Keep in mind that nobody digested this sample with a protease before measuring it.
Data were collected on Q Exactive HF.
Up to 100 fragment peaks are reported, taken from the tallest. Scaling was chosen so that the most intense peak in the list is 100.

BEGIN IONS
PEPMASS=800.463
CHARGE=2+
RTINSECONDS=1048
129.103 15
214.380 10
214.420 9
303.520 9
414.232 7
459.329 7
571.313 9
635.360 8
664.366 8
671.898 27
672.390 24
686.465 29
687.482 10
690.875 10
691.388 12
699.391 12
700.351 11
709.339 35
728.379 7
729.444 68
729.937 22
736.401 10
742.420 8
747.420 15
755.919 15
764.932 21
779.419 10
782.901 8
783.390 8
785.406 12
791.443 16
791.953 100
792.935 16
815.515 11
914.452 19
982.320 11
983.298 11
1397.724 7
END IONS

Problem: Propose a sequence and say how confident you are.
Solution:
#1 KERELEEARKKLA | 99%

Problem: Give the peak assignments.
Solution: y4+ = 459.329, y6+ = 686.465, y7+ = 815.515, y11++ = 671.898, y12++ = 736.401, b6+ = 785.406, b7+ = 914.452, b9++ = 571.313, b10++ = 635.360, b11++ = 699.391, b11-NH3++ = 690.875, b12-NH3++ = 747.420, p-H2O++ = 791.443, p-NH3++ = 791.953

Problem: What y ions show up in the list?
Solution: y4, y6, y7, y11 and y12.

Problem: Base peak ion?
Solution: mz=791.953; ion=p-NH3++; description=the whole peptide after loss of ammonia